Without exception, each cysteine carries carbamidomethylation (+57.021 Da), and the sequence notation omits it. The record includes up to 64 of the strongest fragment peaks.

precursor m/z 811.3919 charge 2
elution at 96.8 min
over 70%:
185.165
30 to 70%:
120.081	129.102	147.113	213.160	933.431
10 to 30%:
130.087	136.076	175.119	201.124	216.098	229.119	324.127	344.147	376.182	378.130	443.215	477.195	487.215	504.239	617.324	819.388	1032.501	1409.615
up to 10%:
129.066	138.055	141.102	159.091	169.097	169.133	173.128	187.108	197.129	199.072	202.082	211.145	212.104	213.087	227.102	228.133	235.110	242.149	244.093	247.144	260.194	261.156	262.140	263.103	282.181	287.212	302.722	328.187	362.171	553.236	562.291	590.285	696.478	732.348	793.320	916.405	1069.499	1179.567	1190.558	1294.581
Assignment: VIDDFVNSDLQNDK
Certainty: secure, 99%
Mods: none | Precursor error: +3.8 ppm | Cleavages seen: 12 of 13 | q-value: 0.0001 | Source protein: Protein lin-15B (lin-15B, Q27395) | Organism: Caenorhabditis elegans | Neutral mass: 1620.769 Da | Residues the ladder does not order: V1-I2
Ion assignments: Imm-F at 120.081; y1-H2O at 129.102; y1-NH3 at 130.087; y1 at 147.113; a2 at 185.165; ID-CO internal at 201.124; NS internal at 202.082; b2 at 213.160; ID internal at 229.119; DF-CO internal at 235.110; LQ internal at 242.149; FV internal at 247.144; y2 at 262.140; DF internal at 263.103; b3 at 328.187; IDD internal at 344.147; DFV internal at 362.171; y3 at 376.182; DDF internal at 378.130; b4 at 443.215; DDFV internal at 477.195; y4-NH3 at 487.215; y4 at 504.239; a5 at 562.291; b5 at 590.285; y5 at 617.324; y6 at 732.348; y7 at 819.388; y8-NH3 at 916.405; y8 at 933.431; y9 at 1032.501; y10 at 1179.567; y11 at 1294.581; y12 at 1409.615

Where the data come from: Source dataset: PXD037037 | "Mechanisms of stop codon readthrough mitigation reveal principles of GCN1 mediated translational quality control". Organisms in this study: Caenorhabditis elegans and Homo sapiens. Protein cleavage by trypsin. Instrument: Q Exactive HF, HCD.